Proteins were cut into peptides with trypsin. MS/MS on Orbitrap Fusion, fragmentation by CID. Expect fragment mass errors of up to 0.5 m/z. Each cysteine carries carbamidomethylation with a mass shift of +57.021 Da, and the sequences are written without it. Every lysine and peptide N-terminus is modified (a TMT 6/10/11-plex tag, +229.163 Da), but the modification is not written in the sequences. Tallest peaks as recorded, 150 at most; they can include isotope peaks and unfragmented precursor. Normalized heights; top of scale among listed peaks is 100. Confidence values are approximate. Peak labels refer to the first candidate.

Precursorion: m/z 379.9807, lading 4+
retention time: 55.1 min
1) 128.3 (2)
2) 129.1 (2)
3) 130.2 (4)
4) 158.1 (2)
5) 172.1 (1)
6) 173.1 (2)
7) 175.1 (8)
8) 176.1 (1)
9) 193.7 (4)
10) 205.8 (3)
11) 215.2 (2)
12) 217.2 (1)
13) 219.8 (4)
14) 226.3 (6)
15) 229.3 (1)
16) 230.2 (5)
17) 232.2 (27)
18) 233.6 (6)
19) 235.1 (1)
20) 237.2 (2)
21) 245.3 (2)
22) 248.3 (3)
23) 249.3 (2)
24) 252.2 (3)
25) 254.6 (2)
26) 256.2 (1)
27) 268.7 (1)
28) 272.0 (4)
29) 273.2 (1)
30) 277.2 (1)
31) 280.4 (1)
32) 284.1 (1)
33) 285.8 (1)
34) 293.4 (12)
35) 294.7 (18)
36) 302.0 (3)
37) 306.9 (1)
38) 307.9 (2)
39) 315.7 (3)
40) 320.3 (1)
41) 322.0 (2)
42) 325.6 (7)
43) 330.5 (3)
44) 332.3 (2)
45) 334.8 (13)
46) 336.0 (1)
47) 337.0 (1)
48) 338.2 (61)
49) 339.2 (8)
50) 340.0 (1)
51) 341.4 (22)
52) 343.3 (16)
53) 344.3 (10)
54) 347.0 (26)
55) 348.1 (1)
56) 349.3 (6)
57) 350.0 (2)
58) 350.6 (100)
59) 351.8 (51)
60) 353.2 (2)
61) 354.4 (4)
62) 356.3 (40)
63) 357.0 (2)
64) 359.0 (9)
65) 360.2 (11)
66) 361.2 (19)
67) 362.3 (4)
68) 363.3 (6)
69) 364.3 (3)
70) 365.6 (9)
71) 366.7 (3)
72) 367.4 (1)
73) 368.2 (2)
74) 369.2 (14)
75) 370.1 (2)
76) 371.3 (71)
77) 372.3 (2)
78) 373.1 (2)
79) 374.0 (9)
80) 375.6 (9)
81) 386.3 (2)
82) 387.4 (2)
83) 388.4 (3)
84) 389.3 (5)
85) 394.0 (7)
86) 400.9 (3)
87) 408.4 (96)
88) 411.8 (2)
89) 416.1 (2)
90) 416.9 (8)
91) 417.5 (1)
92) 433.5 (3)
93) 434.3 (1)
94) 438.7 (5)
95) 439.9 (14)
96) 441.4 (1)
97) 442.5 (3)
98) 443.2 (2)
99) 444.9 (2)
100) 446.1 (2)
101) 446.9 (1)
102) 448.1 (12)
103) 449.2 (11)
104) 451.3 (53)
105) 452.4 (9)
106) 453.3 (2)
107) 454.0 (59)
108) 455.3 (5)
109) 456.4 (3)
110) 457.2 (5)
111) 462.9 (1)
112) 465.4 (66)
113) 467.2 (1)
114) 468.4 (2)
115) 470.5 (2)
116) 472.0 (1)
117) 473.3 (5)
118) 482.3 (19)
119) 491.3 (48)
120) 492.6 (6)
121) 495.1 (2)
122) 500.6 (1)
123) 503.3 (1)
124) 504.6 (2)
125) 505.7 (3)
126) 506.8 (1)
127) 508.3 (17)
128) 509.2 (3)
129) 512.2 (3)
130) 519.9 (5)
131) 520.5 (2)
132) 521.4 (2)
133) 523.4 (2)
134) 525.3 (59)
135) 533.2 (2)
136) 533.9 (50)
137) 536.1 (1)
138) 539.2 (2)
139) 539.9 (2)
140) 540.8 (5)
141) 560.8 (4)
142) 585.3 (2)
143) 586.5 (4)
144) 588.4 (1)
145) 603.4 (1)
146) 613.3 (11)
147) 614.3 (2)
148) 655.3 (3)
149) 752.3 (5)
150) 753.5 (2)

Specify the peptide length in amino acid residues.
A total of 8 residues.

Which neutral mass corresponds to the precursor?
Result 1515.894 Da; calc: (m/z − 1.00728) × 4.

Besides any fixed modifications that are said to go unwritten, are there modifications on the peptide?
No, nothing to report.

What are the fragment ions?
[(175.1, "y1 +R"), (338.2, "y2 +Y"), (451.3, "y3 +L"), (294.7, "y4 2+ +H"), (408.4, "b3 2+ +KLD"), (465.4, "b4 2+ +N"), (533.9, "b5 2+ +H"), (356.3, "b5 3+"), (375.6, "precursor-H2O 4+"), (452.4, "y3 13C")]

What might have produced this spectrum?
KLDNHLYR, probable, 95%